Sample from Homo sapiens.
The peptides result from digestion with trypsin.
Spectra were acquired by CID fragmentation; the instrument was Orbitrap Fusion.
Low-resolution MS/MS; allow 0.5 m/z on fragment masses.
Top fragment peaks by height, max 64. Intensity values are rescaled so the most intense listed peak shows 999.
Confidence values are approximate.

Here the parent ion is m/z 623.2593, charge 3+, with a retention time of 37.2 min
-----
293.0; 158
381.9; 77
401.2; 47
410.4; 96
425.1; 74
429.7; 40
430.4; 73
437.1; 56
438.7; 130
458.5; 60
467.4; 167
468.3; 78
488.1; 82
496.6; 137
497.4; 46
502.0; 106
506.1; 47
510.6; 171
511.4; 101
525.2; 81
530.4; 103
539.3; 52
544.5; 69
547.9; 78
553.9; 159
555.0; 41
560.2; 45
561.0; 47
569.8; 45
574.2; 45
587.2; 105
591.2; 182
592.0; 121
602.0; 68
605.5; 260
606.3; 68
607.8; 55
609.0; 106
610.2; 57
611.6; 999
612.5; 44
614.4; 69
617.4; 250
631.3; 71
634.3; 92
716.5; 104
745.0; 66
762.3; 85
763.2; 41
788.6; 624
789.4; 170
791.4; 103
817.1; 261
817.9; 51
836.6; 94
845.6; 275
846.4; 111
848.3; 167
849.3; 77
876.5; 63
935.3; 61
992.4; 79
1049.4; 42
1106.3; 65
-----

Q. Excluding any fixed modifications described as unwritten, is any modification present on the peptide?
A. Yes. Modification entry: a TMTpro tag on the N-terminus, carbamidomethylation on C11 and carbamidomethylation on C18.

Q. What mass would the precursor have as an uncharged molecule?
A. 1866.756 Da [(m/z − 1.00728) × 3].

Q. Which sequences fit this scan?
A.
  [+304.2071]-GSGQQGGGSGC[+57.0215]GHGSGGC[+57.0215] - high

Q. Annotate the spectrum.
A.
mz,ion
293.0,y3
410.4,b6++
437.1,y5
496.6,y11++
502.0,b9-H2O++
510.6,b9++
525.2,y12++
530.4,b10-H2O++
539.3,b10++
553.9,y13++
574.2,y6
631.3,y7
634.3,b4
716.5,b13++
762.3,b5
763.2,b5 M+1
788.6,b15++
791.4,y8
817.1,b16++
836.6,b17-H2O++
845.6,b17++
848.3,y9
849.3,y9 M+1
876.5,b7
935.3,y10
992.4,y11
1049.4,y12
1106.3,y13